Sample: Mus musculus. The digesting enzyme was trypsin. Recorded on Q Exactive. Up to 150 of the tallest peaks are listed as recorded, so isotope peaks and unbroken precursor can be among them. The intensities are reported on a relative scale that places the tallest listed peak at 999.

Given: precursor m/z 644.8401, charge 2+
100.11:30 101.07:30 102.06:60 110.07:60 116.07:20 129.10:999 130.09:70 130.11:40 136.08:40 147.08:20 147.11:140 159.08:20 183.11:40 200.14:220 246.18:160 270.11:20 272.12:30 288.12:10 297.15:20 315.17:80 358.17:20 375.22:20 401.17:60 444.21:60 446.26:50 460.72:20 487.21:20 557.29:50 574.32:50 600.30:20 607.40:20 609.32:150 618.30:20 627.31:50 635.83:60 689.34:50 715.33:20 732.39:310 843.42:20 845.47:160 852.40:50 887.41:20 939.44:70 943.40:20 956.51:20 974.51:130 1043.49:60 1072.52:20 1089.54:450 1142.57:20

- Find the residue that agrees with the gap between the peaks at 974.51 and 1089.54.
  Observed difference: 115.03. Matching residue: aspartate (D). Residue mass: 115.03.

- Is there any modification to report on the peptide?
  None.

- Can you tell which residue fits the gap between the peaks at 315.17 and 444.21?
  The gap is 129.04, which matches glutamate (E), residue mass 129.04.

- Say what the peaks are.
  147.11 is y1; 246.18 is y2; 375.22 is y3; 446.26 is y4; 574.32 is y5; 732.39 is y7; 845.47 is y8; 974.51 is y9; 1089.54 is y10; 609.32 is y11^2+; 200.14 is b2; 315.17 is b3; 444.21 is b4; 557.29 is b5; 843.42 is b8; 1043.49 is b10; 1142.57 is b11; 129.10 is y1-H2O; 130.09 is y1-NH3; 956.51 is y9-H2O; 1072.52 is y10-NH3; 183.11 is b2-NH3; 297.15 is b3-H2O; 159.08 is SA internal; 101.07 is imm(Q); 102.06 is imm(E); 130.11 is y1-H2O M+1

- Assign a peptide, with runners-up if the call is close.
  AKDELSAQAEVK [0.99]

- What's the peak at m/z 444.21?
  The ion b4 accounts for m/z 444.21: the first 4 residues (AKDE), charge 1+.

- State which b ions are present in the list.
  b2, b3, b4, b5, b8, b10 and b11.

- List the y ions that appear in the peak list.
  y1, y2, y3, y4, y5, y7, y8, y9, y10 and y11.